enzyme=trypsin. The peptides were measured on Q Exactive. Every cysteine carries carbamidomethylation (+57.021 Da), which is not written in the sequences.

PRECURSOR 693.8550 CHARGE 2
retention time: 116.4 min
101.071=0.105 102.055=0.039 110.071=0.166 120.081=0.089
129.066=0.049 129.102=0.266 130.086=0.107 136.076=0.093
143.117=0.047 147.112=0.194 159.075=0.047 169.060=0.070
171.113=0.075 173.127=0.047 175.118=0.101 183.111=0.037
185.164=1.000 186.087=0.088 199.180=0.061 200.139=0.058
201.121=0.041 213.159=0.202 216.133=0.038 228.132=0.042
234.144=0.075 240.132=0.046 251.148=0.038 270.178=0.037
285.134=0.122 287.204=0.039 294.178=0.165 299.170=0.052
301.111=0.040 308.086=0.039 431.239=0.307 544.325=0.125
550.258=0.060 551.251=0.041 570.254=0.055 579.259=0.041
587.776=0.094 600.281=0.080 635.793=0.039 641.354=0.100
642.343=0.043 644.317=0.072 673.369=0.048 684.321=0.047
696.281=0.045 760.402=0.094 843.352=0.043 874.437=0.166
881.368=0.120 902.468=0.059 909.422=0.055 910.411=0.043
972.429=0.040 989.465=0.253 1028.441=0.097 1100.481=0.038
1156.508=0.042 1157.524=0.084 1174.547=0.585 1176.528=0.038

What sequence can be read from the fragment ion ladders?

The precursor sits at m/z 693.8550 with charge 2+, so the neutral mass is 1385.695 Da.

y series, reading in from the C-terminus, initial value water plus a proton (19.018):
y1 147.112: +128.094 = K
y2 294.178: +147.066 = F
y3 431.239: +137.061 = H
y4 544.325: +113.086 = L/I
y5 673.369: +129.044 = E
y6 760.402: +87.033 = S
y7 874.437: +114.035 = N
y8 989.465: +115.028 = D
y10 1174.547: +185.082 = maybe A + N, or G + Q; order not shown
Subtract the last y ion from the whole peptide (MH+): 212.16 = maybe L/I + V; order not shown

With a proton (1.007) as the starting point, the b ladder from the N-terminus reads:
b2 213.159: +212.152 = maybe L/I + V; order not shown
b3 270.178: +57.019 = G

Between the cleavages of b 270.178 and y 989.465, by the precursor mass: 128.07 = Q

Putting the steps together: <212.152>GQDNSELHFK. This is not a full sequence. L = Leu or Ile.

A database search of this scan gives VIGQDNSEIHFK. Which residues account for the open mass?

212.152 Da is VI, whose residues add up to 212.152.
Calculated mass 1385.694 Da; observed 1385.695 Da.

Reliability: high
Annotation:
185.164  a(2)
1174.547  y(10)
431.239  y(3)
129.102  y(1)-H2O
989.465  y(8)
213.159  b(2)
147.112  y(1)
110.071  H immonium
874.437  y(7)
294.178  y(2)
544.325  y(4)
285.134  int. HF
130.086  y(1)-NH3
101.071  Q immonium
760.402  y(6)
587.776  y(10)²⁺
120.081  F immonium
186.087  int. GQ
1157.524  y(10)-NH3
171.113  int. IG
644.317  y(11)²⁺
550.258  y(9)-H2O²⁺
299.170  int. IGQ
673.369  y(5)
143.117  int. IG-CO
579.259  y(10)-NH3²⁺
301.111  int. GQD
972.429  y(8)-NH3
102.055  E immonium
251.148  int. IH
270.178  b(3)